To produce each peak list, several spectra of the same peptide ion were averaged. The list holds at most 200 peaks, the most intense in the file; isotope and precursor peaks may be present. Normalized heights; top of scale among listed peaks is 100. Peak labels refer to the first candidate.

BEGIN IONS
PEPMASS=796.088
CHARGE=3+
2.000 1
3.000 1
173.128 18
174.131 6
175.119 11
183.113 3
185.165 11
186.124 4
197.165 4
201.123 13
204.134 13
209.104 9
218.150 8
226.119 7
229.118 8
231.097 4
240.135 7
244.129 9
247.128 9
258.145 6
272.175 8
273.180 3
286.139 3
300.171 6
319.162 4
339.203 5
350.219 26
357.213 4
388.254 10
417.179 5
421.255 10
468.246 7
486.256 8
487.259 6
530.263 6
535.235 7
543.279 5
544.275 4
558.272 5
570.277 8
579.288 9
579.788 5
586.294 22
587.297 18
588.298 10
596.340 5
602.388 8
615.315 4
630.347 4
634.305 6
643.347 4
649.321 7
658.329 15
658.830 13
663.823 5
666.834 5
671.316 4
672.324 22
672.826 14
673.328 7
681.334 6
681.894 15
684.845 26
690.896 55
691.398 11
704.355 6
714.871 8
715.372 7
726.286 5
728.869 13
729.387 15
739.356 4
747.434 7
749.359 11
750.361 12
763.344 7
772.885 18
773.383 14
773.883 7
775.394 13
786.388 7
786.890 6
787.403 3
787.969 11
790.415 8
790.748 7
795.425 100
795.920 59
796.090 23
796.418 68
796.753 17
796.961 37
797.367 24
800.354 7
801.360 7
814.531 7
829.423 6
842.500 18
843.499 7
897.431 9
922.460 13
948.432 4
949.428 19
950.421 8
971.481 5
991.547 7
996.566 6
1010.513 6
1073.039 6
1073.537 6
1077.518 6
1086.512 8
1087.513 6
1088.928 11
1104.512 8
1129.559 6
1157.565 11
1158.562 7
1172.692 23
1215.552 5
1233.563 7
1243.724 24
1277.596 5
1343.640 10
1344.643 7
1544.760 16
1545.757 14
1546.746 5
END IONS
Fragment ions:
796.090 prec(3+)
949.428 y8
772.885 y14(2+)
842.500 b8
1544.760 y14
773.383 y14(2+) 13C
1545.757 y14 13C
204.134 y2
790.415 prec-17(3+)
950.421 y8 13C
763.344 y7
843.499 b8 13C
773.883 y14(2+) 13C2
790.748 prec-17(3+) 13C
535.235 y5
634.305 y6
1077.518 y9
530.263 y9-18(2+)
1073.537 y20(2+) 13C
996.566 b10
829.423 y15(2+)
1073.039 y20(2+)
1277.596 y11
1546.746 y14 13C2
186.124 y2-18
319.162 y3
630.347 b6
What it could be:
1) KIGTTEVIPGLAEKWEVSEDGK [0.99]
Molecular formula: C106H172N26O36
Calculated mass: 2385.2428 Da
Intensity explained: 18%
Backbone bonds with an ion: 13 of 21
Source protein: Dipeptide-binding protein (dppA, P23847)
Position in protein: 68-89
Taxon: Escherichia coli

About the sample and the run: Taxon: Escherichia coli. Fragmentation by HCD.